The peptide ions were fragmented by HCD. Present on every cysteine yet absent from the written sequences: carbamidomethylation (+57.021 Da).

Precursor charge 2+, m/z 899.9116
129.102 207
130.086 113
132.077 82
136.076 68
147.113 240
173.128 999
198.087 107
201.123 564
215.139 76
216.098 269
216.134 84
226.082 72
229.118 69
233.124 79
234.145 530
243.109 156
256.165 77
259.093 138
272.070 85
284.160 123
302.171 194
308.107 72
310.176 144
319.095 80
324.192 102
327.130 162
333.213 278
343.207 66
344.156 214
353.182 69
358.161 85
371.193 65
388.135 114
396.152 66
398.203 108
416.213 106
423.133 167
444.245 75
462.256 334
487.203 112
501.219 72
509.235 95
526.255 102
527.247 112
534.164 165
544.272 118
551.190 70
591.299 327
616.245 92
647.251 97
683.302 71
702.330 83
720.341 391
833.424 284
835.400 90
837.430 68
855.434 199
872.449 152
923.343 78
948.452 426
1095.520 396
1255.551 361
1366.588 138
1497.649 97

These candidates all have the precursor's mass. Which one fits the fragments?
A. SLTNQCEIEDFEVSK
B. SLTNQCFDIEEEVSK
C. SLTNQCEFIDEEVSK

Final answer: B, SLTNQCFDIEEEVSK.

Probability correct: 0.99
Labelled peaks: 129.102 y1-H2O | 130.086 y1-NH3 | 147.113 y1 | 173.128 a2 | 198.087 int. TN-H2O | 201.123 b2 | 215.139 int. LT | 216.098 int. TN | 216.134 y2-H2O | 229.118 int. DI | 234.145 y2 | 243.109 int. NQ | 259.093 int. EE | 284.160 b3-H2O | 302.171 b3 | 308.107 int. CF | 333.213 y3 | 344.156 int. TNQ | 358.161 int. DIE | 388.135 int. EEE | 398.203 b4-H2O | 416.213 b4 | 423.133 int. CFD | 444.245 y4-H2O | 462.256 y4 | 487.203 int. DIEE | 501.219 int. IEEE | 527.247 b5-NH3 | 544.272 b5 | 551.190 int. QCFD | 591.299 y5 | 683.302 y11-H2O^2 | 702.330 y6-H2O | 720.341 y6 | 833.424 y7 | 948.452 y8 | 1095.520 y9 | 1255.551 y10 | 1366.588 y11-NH3 | 1497.649 y12